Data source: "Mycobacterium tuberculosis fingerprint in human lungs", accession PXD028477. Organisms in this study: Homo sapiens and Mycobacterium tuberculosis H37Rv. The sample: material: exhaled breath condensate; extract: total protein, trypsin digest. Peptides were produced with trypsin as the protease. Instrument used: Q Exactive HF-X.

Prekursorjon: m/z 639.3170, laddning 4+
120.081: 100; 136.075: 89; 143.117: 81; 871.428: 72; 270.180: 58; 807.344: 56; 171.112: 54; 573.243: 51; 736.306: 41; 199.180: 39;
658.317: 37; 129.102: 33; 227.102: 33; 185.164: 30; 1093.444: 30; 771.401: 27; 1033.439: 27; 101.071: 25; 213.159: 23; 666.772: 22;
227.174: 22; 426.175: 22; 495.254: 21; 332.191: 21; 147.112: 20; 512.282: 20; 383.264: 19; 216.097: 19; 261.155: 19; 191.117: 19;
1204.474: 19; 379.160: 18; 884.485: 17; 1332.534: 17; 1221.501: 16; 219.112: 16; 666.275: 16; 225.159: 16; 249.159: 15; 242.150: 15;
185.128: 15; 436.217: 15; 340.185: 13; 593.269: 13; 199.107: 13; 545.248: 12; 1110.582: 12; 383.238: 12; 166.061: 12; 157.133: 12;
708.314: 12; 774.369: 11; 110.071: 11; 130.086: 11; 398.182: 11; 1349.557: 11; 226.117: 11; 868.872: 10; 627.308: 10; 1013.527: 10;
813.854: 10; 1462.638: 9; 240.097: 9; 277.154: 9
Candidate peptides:
#1 GLVLIAFSQYLQQC(+119.00)PFDEHVK, strong, 90%
Modified residues: cysteinylation on C14 | Elemental formula: C116H176N28O33S2 | Calculated mass: 2553.2396 Da | Mass error: -0.3 ppm | Bond coverage: 13 of 20 | Order not fixed by the main ion series: G1-L2, I5-Y10, H19-V20
Fragment matches: y1 = 147.112; y3 = 383.238; y4 = 512.282; y5 = 627.308; y6 = 774.369; y7 = 871.428; y7^2 = 436.217; y8 = 1093.444; y9 = 1221.501; y10 = 1349.557; y11 = 1462.638; b2 = 171.112; b3 = 270.180; b4 = 383.264; y1-H2O = 129.102; y1-NH3 = 130.086; y4-NH3 = 495.254; y9-NH3 = 1204.474; y10-NH3 = 1332.534; y10-H2O^2 = 666.275; y10-NH3^2 = 666.772; y13-NH3^2 = 868.872; a2 = 143.117; internal IA-CO = 157.133; internal IA = 185.128; internal LV-CO = 185.164; internal AF-CO = 191.117; internal LI-CO = 199.180; internal LV = 213.159; internal SQ = 216.097; internal AF = 219.112; internal LI = 227.174; internal LQ = 242.150; internal YL-CO = 249.159; internal YL = 277.154; internal SQY = 379.160; imm Q = 101.071; imm H = 110.071; imm F = 120.081; imm Y = 136.075